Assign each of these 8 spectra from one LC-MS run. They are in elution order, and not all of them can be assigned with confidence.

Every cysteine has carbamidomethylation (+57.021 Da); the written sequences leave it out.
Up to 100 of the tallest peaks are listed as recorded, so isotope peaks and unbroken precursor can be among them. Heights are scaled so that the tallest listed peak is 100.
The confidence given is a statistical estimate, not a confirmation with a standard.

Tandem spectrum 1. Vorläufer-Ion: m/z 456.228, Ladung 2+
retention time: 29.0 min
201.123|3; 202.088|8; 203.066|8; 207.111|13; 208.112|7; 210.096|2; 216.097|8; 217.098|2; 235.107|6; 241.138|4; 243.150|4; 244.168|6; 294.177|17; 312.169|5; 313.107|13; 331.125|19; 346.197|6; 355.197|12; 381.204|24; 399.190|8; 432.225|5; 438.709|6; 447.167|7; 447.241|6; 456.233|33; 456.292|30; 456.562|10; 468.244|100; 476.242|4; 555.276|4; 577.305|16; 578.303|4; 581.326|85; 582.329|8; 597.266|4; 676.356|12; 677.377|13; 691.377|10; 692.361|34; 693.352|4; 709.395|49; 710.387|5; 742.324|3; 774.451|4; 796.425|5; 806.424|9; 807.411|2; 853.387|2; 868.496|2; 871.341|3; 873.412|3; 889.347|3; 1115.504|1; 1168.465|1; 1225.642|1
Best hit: DSQISSFK (99%)
Identified fragments: 201.123 -> int. IS, 203.066 -> b2, 207.111 -> int. SF-CO, 216.097 -> int. SQ, 217.098 -> int. SF-H2O, 235.107 -> int. SF, 294.177 -> y2, 331.125 -> b3, 346.197 -> y6-H2O++, 355.197 -> y6++, 468.244 -> y4, 581.326 -> y5, 582.329 -> y5 iso1, 691.377 -> y6-H2O, 692.361 -> y6-NH3, 709.395 -> y6, 796.425 -> y7

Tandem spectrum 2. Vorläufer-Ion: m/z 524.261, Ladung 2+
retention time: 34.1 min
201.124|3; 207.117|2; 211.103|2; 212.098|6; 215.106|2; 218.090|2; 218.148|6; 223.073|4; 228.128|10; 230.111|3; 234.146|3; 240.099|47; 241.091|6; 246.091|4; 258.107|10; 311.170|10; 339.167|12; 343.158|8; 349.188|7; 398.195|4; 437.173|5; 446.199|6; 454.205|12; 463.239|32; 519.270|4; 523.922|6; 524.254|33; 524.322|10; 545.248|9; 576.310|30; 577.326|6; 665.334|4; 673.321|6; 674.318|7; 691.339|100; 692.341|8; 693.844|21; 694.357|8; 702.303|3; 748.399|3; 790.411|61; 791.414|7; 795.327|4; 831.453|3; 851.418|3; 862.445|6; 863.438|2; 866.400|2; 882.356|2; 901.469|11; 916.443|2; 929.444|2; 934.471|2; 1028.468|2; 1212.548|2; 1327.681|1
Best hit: EQVDINMAK (99%)
Identified fragments: 201.124 -> y2-NH3, 218.148 -> y2, 230.111 -> a2, 240.099 -> b2-H2O, 246.091 -> int. NM, 258.107 -> b2, 339.167 -> b3-H2O, 343.158 -> int. QVD, 349.188 -> y3, 446.199 -> y4-NH3, 524.254 -> precursor++, 576.310 -> y5, 674.318 -> y6-NH3, 691.339 -> y6, 692.341 -> y6 iso1, 790.411 -> y7, 791.414 -> y7 iso1

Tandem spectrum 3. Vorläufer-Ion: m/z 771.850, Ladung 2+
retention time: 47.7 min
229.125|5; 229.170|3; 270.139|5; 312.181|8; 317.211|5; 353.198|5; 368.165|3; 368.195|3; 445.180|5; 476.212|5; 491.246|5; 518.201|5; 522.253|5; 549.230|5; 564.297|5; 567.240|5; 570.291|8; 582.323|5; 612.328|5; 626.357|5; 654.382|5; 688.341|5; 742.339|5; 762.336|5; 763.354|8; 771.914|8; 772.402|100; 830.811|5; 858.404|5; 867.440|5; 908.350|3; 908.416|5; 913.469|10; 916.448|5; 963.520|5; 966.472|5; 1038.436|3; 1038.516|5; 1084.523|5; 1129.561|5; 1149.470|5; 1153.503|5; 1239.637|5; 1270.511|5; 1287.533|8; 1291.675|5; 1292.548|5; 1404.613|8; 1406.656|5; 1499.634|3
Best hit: unidentified

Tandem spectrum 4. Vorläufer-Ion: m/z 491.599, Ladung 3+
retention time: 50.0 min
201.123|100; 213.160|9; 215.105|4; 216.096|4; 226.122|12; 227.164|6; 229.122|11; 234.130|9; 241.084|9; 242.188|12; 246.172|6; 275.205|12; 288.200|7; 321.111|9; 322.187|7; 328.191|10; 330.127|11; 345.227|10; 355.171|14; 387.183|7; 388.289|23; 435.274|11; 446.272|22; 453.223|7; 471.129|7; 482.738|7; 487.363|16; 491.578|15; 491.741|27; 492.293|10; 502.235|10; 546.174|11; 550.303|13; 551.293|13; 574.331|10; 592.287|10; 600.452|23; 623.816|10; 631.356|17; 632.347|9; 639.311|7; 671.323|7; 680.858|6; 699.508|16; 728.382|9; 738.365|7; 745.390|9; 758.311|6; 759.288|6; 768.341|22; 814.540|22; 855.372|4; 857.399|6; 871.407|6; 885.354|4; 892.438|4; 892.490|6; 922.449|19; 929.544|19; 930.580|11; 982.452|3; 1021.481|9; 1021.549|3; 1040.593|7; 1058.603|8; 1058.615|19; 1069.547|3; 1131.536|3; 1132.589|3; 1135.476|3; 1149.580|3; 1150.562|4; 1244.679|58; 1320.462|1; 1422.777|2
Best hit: ILPQEFNGQTGLR (90%)
Identified fragments: 288.200 -> y2, 328.191 -> y3-NH3, 345.227 -> y3, 446.272 -> y4, 574.331 -> y5, 623.816 -> y11++, 631.356 -> y6, 728.382 -> y7-NH3, 745.390 -> y7, 1131.536 -> y10-H2O, 1149.580 -> y10

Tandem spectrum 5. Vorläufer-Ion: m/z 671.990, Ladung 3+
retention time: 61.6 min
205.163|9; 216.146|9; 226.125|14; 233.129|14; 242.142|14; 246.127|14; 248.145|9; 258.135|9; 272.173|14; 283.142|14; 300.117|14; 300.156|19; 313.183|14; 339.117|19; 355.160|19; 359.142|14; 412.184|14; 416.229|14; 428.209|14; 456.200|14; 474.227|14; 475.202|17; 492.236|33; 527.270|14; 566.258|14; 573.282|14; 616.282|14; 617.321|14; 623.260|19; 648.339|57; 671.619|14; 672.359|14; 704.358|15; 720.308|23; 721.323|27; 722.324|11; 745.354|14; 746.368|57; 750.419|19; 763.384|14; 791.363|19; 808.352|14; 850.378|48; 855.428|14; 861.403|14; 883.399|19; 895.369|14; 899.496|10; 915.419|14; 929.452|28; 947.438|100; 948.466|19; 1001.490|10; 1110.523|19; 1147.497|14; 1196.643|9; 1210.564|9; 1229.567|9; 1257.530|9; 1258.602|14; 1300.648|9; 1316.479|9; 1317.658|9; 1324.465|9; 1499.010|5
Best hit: AIPTCTLFYPSDGVSTER (90%)
Identified fragments: 300.117 -> int. PSD, 474.227 -> y9++, 492.236 -> y4, 648.339 -> y6, 745.354 -> y7-H2O, 850.378 -> y8, 915.419 -> y16++, 947.438 -> y9, 1110.523 -> y10

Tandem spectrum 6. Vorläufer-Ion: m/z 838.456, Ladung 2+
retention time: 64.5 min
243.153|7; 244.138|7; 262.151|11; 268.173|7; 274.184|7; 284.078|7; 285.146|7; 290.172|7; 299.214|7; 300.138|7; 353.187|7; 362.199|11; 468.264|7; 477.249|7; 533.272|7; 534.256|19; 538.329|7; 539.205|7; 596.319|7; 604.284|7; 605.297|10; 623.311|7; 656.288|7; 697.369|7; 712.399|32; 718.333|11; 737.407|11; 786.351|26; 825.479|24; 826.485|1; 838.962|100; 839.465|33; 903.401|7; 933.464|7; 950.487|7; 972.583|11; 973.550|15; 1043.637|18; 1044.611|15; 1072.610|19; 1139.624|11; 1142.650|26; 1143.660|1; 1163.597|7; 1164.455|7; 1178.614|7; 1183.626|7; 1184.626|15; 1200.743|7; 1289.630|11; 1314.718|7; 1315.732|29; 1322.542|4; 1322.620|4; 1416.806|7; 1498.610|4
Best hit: VRDIVEIFVAGDTNK (90%)
Identified fragments: 353.187 -> b3-H2O, 362.199 -> y3, 534.256 -> y5, 605.297 -> y6, 712.399 -> b6, 825.479 -> b7, 826.485 -> b7 iso1, 1142.650 -> b10, 1143.660 -> b10 iso1, 1314.718 -> b12

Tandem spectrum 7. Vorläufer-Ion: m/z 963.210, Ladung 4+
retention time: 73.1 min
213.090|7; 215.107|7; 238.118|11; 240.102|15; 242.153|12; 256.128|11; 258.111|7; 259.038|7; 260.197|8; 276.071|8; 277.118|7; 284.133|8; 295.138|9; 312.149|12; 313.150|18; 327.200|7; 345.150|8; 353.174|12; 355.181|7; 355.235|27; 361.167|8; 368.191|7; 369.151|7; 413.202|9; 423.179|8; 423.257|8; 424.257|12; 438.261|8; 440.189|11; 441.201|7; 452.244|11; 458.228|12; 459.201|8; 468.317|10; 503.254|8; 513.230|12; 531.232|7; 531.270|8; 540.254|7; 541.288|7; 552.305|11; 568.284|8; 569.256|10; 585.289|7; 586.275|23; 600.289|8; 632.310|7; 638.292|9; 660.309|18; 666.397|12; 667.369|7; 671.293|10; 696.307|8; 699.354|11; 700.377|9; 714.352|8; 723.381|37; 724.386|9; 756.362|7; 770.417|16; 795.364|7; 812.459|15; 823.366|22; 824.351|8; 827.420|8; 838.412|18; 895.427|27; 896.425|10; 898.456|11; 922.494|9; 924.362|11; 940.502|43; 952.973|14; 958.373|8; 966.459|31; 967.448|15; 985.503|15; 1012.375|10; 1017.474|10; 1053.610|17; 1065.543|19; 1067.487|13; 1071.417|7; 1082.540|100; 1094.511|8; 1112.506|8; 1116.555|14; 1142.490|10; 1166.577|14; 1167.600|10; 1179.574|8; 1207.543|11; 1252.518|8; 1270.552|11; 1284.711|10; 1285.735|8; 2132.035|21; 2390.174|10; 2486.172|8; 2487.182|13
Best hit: LLQLSEQQLVDCAQAFNNHGCNGGLPSQAFEYIK (90%)
Identified fragments: 260.197 -> y2, 295.138 -> int. PSQ-H2O, 313.150 -> int. PSQ, 355.235 -> b3, 423.257 -> y3, 458.228 -> int. QLSE, 468.317 -> b4, 552.305 -> y4, 667.369 -> b6-NH3, 770.417 -> y6, 812.459 -> b7, 898.456 -> y7, 922.494 -> b8-H2O, 940.502 -> b8, 985.503 -> y8, 1053.610 -> b9, 1065.543 -> y9-NH3, 1082.540 -> y9, 1112.506 -> y20++

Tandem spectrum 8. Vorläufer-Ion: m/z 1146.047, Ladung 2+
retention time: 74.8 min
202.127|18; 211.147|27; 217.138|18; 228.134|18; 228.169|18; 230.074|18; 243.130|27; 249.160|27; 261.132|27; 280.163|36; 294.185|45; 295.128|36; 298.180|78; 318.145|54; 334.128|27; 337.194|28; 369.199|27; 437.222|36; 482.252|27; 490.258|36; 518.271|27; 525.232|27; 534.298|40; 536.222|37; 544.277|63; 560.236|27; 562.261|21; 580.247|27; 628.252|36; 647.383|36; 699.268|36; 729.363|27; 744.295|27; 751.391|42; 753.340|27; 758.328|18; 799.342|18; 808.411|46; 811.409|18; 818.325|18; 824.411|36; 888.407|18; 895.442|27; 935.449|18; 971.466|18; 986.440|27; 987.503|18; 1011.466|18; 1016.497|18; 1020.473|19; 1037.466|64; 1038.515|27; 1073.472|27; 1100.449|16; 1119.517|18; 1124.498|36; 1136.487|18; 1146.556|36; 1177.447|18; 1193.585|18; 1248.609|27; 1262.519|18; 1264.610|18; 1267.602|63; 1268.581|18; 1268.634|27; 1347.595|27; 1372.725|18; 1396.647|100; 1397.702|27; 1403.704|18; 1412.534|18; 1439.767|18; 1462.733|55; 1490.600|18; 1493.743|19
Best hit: GYPISTYIEMVNDGAESAVFK (90%)
Identified fragments: 294.185 -> y2, 318.145 -> b3, 518.271 -> b5, 534.298 -> y5-NH3, 751.391 -> y7, 808.411 -> y8, 895.442 -> b8, 1020.473 -> y10-NH3, 1119.517 -> y11-NH3, 1267.602 -> y12, 1396.647 -> y13

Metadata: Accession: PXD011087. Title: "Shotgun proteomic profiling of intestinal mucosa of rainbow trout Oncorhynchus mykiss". The biological source of the sample is Oncorhynchus mykiss. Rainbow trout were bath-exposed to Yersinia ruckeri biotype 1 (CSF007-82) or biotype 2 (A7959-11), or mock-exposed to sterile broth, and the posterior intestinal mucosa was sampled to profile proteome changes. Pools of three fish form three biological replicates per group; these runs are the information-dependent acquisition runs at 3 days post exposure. Sample conditions: material: posterior intestinal mucosa; treatment: Yersinia ruckeri biotype 1 (CSF007-82) bath exposure; time: 3 days post exposure; extract: FASP tryptic digest. Protein digestion was performed with trypsin. Run on TripleTOF 5600.